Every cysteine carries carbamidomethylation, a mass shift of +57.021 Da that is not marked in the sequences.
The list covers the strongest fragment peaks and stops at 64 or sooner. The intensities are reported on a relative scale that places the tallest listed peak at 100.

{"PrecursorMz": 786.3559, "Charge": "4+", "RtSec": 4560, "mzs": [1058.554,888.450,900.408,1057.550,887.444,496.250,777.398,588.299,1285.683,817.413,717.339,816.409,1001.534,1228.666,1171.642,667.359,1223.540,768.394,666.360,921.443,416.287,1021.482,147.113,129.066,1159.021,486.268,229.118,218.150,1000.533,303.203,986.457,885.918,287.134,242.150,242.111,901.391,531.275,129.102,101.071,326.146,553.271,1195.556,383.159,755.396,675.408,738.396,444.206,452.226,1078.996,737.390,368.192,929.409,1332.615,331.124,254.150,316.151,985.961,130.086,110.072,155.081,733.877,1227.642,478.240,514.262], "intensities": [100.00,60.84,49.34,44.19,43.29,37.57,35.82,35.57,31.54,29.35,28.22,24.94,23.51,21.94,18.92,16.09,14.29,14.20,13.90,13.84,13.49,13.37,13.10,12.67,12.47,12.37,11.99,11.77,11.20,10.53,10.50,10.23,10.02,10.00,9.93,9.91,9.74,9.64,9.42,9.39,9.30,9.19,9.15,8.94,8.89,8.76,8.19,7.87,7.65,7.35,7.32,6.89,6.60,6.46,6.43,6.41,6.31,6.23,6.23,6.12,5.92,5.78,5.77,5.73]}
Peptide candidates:
1) GALDSPGVECDAEATSLHHSSTQCTDIGVK, confident
Mods: only the fixed ones
Calculated mass: 3141.3979 Da
Precursor mass error: -1.1 ppm
Matched intensity: 27%
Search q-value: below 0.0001
Source protein: C-type lectin domain family 14 member A (Clec14a, Q8VCP9)
Observed mass: 3141.394 Da
Order not fixed by the main ion series: G1-A2, P6-V8, D11-A12, T15-H18, T22-D26, G28-V29
Identified fragments:
a2: 101.071
imm(H): 110.072
b2: 129.066
y1-H2O: 129.102
y1-NH3: 130.086
y1: 147.113
internal SPG: 242.111
b3: 242.150
internal PGV: 254.150
y3: 303.203
internal LDS: 316.151
y4: 416.287
b5: 444.206
y16^2: 885.918
y25^3: 900.408
y17^2: 921.443
y26^3: 929.409
y18^2: 985.961
y18^2+i: 986.457
y9: 1021.482
y20^2: 1078.996
y21^2: 1159.021
y11: 1195.556
y22^2: 1223.540
y12: 1332.615

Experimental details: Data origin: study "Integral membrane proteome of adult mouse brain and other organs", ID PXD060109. Sample source (organism): Mus musculus. Sample details: genotype: wild type; material: lung; extract: integral membrane fraction (carbonate-extracted); time: adult. Digestion protease: trypsin.